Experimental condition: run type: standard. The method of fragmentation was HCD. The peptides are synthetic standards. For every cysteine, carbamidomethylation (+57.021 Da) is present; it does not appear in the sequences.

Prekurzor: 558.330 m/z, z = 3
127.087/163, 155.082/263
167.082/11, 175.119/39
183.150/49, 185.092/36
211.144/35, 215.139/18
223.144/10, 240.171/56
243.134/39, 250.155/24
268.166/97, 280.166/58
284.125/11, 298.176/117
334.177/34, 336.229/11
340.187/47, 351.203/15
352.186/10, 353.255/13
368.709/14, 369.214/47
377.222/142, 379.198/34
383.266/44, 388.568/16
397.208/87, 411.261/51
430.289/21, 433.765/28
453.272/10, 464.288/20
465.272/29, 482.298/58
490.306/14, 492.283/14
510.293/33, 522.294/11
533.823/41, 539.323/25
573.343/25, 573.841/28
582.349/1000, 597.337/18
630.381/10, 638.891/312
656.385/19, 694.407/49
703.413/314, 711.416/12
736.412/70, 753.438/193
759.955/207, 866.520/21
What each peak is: 582.35 is y10^2 | 703.41 is y12^2 | 638.89 is y11^2 | 155.08 is b2 | 759.96 is y13^2 | 753.44 is y6 | 127.09 is a2 | 377.22 is y6^2 | 298.18 is int(LPS) | 268.17 is b3 | 397.21 is b4 | 736.41 is y6-NH3 | 482.30 is a5 | 280.17 is y4^2 | 240.17 is a3 | 411.26 is int(LPSI) | 694.41 is y12-H2O^2 | 183.15 is int(PL-CO) | 369.21 is a4 | 340.19 is int(PLE) | 533.82 is y9^2 | 175.12 is y1 | 243.13 is int(LE) | 185.09 is int(PS) | 211.14 is int(PL) | 379.20 is b4-H2O | 510.29 is b5 | 433.77 is y7^2 | 573.84 is y10-NH3^2 | 539.32 is y14^3 | 573.34 is y10-H2O^2 | 250.16 is b3-H2O | 430.29 is y3 | 866.52 is y7 | 656.39 is y5 | 215.14 is int(LE-CO) | 492.28 is b5-H2O | 490.31 is y8^2 | 368.71 is y6-NH3^2 | 167.08 is int(PS-H2O) | 453.27 is int(PLEL) | 630.38 is y11-NH3^2
Peptide: GPLELPSIIPPERVR - 99%
Molecular formula: C76H129N21O21
Calculated mass: 1671.9672 Da
Explained intensity: 94%
Cleavages seen: 13 of 14
Precursor neutral mass: 1671.968 Da
Residues the ladder does not order: R13-V14